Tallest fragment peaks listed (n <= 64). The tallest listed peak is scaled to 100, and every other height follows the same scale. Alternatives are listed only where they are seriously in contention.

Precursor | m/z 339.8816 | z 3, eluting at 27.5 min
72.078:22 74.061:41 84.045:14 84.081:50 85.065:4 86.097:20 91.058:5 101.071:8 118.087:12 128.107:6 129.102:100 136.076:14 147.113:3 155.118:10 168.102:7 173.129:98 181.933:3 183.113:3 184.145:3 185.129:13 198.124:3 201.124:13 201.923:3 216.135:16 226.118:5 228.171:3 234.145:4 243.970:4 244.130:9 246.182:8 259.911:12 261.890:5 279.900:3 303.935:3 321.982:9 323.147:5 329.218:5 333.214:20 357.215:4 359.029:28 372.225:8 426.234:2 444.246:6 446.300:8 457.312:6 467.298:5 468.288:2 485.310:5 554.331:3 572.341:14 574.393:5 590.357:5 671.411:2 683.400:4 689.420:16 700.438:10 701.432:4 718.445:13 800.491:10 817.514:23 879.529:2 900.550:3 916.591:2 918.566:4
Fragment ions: 118.087 (y1); 246.182 (y2); 333.214 (y3); 446.300 (y4); 574.393 (y5); 689.420 (y6); 817.514 (y7); 916.591 (y8); 201.124 (b2); 329.218 (b3); 444.246 (b4); 572.341 (b5); 900.550 (b8); 228.171 (y2-18); 671.411 (y6-18); 800.491 (y7-17); 183.113 (b2-18); 426.234 (b4-18); 554.331 (b5-18); 74.061 (a1); 173.129 (a2); 198.124 (internal-SK-18); 216.135 (internal-SK); 244.130 (internal-KD); 357.215 (internal-DKL); 372.225 (internal-KDK); 457.312 (internal-KLSK); 485.310 (internal-KDKL); 84.081 (immonium K-17); 86.097 (immonium L/I)
Likeliest peptide: TVKDKLSKV (very high, 99%)
Molecular formula: C45H84N12O14 | Monoisotopic mass: 1016.6230 Da | Taxon: Homo sapiens

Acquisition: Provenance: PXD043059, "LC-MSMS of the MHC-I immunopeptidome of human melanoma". Organism: Homo sapiens. Sample details: extract: MHC class I immunoprecipitated peptides. Note that the peptides were measured with no protease digestion. Acquisition was done on orbitrap.